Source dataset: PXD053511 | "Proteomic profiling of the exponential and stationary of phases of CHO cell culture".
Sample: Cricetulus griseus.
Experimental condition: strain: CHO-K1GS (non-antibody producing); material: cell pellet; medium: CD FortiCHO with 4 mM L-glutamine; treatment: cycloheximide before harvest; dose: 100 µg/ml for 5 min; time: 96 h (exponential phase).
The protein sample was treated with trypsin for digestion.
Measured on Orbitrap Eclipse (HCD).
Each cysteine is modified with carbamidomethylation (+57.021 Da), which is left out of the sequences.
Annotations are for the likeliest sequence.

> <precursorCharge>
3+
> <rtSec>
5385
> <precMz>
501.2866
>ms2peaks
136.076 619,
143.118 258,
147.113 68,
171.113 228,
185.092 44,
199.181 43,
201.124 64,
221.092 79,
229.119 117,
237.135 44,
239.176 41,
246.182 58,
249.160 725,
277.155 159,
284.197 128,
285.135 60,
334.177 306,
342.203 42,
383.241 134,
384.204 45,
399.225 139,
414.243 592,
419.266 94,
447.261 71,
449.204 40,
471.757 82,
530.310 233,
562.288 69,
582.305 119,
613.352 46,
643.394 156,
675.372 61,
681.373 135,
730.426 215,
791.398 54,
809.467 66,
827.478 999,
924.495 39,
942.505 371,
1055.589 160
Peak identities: y1 at 147.113 | y2 at 246.182 | y3 at 383.241 | y4 at 530.310 | y5 at 643.394 | y6 at 730.426 | y7 at 827.478 | y7++ at 414.243 | y8 at 942.505 | y8++ at 471.757 | y9 at 1055.589 | y11++ at 613.352 | b2 at 277.155 | b3 at 334.177 | b4 at 447.261 | b6 at 675.372 | y7-H2O at 809.467 | y8-H2O at 924.495 | a2 at 249.160 | a4 at 419.266 | internal GL-CO at 143.118 | internal GL at 171.113 | internal PS at 185.092 | internal SI at 201.124 | internal YG at 221.092 | internal LD at 229.119 | internal HV at 237.135 | internal GLL at 284.197 | internal FH at 285.135 | internal LLD at 342.203 | internal FHV at 384.204 | internal GLLD at 399.225 | internal PSIFH at 582.305 | internal PSIFHV at 681.373 | Imm-Y at 136.076
Proposed peptide: LYGLLDPSIFHVK
Confidence: 99%
Cleavages seen: 11 of 12; Observed mass: 1500.838 Da; Residues the ladder does not order: L1-Y2